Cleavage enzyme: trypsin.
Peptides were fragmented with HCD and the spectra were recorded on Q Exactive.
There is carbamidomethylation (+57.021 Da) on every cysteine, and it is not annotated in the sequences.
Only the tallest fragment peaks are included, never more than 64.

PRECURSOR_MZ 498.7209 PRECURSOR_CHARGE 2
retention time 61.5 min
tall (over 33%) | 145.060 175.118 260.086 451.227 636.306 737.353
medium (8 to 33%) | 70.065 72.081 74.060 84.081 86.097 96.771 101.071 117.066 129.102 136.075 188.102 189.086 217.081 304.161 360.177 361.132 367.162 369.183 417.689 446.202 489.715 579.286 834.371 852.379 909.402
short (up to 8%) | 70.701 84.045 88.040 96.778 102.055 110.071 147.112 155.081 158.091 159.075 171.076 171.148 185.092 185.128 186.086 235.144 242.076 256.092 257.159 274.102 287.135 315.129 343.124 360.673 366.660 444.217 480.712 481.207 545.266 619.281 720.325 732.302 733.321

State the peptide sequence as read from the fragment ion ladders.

Precursor: m/z 498.7209; charge: 2+; neutral mass: 995.427 Da.

Starting from water plus a proton (19.018), the y series reads from the C-terminus:
y1 175.118: +156.100 = R
y2 304.161: +129.043 = E
y3 451.227: +147.066 = F
y4 579.286: +128.059 = Q
y5 636.306: +57.020 = G
y6 737.353: +101.047 = T
y7 852.379: +115.026 = D
y8 909.402: +57.023 = G
The whole peptide (MH+) lies 87.03 above the last y ion, matching S

With a proton (1.007) as the starting point, the b ladder from the N-terminus reads:
b2 145.060: +144.053 = a gap that fits G + S (order open)
b3 260.086: +115.026 = D
b4 361.132: +101.046 = T

The matched peptide is SGDTGQFER, calculated mass 995.431 Da.

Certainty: secure
Fragment ions: {"74.06": "imm(T)", "84.05": "imm(E-H2O)", "88.04": "imm(D)", "101.07": "imm(Q)", "102.06": "imm(E)", "117.07": "a2", "145.06": "b2", "158.09": "y1-NH3", "159.08": "internal TG", "175.12": "y1", "186.09": "internal GQ", "189.09": "internal DT-CO", "217.08": "internal DT", "242.08": "b3-H2O", "256.09": "internal GDT-H2O", "260.09": "b3", "274.10": "internal GDT", "287.14": "y2-NH3", "304.16": "y2", "343.12": "b4-H2O", "360.18": "y6-H2O++", "361.13": "b4", "369.18": "y6++", "417.69": "y7-H2O++", "446.20": "y8-H2O++", "451.23": "y3", "489.72": "p-H2O++", "579.29": "y4", "619.28": "y5-NH3", "636.31": "y5", "720.33": "y6-NH3", "737.35": "y6", "834.37": "y7-H2O", "852.38": "y7", "909.40": "y8"}